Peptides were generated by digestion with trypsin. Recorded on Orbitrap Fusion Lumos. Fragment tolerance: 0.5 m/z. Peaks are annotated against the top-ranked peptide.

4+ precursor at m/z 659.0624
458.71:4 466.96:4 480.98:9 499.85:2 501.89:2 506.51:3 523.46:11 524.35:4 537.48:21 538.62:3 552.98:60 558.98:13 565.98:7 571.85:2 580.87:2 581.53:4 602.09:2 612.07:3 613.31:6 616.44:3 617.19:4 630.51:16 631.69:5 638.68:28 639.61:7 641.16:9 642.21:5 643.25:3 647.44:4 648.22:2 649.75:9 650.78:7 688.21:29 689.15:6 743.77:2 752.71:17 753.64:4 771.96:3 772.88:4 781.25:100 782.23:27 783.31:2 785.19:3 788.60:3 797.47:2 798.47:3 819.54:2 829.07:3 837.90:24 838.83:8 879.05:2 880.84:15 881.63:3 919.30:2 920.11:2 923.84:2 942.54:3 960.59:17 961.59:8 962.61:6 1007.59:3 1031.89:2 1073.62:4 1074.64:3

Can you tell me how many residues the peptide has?
23 residues in total.

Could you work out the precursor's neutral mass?
2632.220 Da, which is the difference m/z − 1.00728 multiplied by 4.

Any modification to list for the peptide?
Yes, the peptide has oxidation on M2 and oxidation on M3.

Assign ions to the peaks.
y7 788.60
y10 +ATL 1073.62
y12++ +DS 638.68
y13++ +V 688.21
y14++ +E 752.71
y16++ +IG 837.90
y16+++ 558.98
b7++ 480.98
b10++ +IGE 630.51
b8++ or y10++ 537.48
y15++ or b13++ 781.25
y10 13C 1074.64

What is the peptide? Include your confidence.
DM(ox)M(ox)HSYYIGEVDSATLPAKPTFK
Conf.: almost certain
Lower-ranked matches: none close

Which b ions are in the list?
b7 and b10.

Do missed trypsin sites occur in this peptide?
None.

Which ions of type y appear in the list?
y7, y10, y12, y13, y14 and y16.